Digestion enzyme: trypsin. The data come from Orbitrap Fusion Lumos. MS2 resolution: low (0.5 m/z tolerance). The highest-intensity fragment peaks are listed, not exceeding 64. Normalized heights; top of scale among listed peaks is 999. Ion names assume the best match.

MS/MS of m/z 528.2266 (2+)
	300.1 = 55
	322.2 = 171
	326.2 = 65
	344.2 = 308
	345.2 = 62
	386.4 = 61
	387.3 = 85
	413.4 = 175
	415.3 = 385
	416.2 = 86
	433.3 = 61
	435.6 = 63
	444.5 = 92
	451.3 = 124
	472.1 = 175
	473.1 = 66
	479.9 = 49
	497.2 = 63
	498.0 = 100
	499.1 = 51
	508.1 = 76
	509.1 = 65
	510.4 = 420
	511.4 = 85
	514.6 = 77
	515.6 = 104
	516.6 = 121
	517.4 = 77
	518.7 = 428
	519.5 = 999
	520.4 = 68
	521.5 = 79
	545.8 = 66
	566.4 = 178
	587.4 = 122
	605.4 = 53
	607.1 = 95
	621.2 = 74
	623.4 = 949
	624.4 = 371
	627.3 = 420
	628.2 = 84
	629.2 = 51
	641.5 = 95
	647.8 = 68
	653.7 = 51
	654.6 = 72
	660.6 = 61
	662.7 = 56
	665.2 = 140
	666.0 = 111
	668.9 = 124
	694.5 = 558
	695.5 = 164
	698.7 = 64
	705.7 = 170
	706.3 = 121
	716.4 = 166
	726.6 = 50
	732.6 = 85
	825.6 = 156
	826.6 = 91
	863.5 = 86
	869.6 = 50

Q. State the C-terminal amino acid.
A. R, that is, arginine.

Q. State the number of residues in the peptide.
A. Length: 9 residues.

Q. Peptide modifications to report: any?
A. No modification to report.

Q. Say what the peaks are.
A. {"prec-H2O^2": 519.5, "y5": 623.4, "y6": 694.5, "b4-H2O": 415.3, "y5 iso1": 624.4, "b3-H2O": 344.2, "y4": 566.4, "y7^2": 413.4, "y2": 322.2, "b7-H2O": 716.4, "y6 iso1": 695.5, "y7": 825.6, "y3": 451.3, "b6-H2O": 587.4, "y7 iso1": 826.6, "b4-H2O iso1": 416.2, "b8-H2O": 863.5}

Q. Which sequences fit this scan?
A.
* ETMAGDEFR (prob. 99%)

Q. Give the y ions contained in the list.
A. y2, y3, y4, y5, y6 and y7.

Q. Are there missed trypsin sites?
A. Count: 0.

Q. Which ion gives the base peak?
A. m/z 519.5 = prec-H2O^2; the whole peptide after loss of water.